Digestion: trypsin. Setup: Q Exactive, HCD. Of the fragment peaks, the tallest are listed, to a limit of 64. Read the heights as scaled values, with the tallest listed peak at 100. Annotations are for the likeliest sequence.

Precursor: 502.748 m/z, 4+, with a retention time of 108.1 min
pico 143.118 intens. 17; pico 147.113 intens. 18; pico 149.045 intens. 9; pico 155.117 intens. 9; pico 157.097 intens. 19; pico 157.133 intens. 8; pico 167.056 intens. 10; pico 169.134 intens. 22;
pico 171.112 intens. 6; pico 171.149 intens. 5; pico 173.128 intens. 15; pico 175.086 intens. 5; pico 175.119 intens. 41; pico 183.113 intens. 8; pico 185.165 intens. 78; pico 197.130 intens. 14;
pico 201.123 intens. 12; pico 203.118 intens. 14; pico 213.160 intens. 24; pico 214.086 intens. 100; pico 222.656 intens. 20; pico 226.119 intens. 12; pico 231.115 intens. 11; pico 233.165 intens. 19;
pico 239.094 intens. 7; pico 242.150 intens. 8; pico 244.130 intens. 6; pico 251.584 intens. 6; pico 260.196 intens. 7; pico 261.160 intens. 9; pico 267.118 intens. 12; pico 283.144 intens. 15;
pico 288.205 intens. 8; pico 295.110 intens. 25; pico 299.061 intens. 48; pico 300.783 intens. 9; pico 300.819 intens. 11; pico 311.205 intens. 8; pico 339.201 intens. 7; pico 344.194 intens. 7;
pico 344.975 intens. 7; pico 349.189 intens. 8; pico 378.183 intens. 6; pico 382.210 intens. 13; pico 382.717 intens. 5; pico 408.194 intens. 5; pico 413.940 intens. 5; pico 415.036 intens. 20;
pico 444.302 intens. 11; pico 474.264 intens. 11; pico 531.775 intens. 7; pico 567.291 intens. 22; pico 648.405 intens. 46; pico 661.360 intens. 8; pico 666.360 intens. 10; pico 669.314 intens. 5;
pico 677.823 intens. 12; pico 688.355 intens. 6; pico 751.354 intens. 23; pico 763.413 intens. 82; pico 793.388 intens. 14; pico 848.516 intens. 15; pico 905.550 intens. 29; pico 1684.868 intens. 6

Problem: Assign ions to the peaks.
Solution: 175.12 (y1 +R), 444.30 (y3 +IR), 222.66 (y3 2+), 474.26 (y7 2+), 531.78 (y8 2+ +D), 677.82 (y10 2+ +YE), 751.35 (y11 2+ +F), 213.16 (b2 +VL), 669.31 (y10-NH3 2+), 185.17 (a2), 408.19 (internal LFM(ox))

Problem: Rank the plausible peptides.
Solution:
* VLFM(ox)FYEDMKEDIRR, 0.99

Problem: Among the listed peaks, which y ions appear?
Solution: y1, y3, y7, y8, y10 and y11.

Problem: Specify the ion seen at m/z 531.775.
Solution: It is y8 2+ at m/z 531.775: the last 8 residues (DMKEDIRR), charge 2+.

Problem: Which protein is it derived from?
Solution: Sulfotransferase 1E1 (Sult1e1, P52844), residues 188 to 202; it is shared, with other genes numbering 1.